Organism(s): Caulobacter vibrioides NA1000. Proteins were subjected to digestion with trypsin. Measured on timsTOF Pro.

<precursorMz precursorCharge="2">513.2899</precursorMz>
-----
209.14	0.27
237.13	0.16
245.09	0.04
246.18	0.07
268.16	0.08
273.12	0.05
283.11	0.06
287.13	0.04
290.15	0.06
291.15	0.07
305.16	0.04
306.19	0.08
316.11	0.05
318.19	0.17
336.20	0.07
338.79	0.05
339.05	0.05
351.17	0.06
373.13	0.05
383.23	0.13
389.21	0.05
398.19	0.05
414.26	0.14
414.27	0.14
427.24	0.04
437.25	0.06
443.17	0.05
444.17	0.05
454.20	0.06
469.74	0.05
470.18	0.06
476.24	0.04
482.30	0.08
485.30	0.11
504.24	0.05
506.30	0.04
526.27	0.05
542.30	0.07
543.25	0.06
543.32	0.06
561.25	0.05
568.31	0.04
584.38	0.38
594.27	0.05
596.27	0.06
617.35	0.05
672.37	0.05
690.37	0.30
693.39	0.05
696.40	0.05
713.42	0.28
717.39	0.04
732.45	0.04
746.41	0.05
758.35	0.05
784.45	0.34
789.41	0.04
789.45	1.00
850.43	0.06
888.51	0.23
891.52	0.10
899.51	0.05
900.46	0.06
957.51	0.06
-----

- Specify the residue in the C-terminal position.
  Arginine [R].

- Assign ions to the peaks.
  y2 +DR: 290.15
y3 +V: 389.21
y4 +S: 476.24
y6 +IT: 690.37
y7 +V: 789.45
y8 +V: 888.51
b2 +HV: 237.13
b3 +V: 336.20
y2-NH3: 273.12
y6-H2O: 672.37
b3-H2O: 318.19
a2: 209.14

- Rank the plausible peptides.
  HVVITSVDR
ID confidence: near certain
Further peaks fit a co-eluting peptide: AGDAEVAPAVK (2+, m/z 514.27): y2 246.18, b5 444.17, y5 485.30, y7 713.42, y8 784.45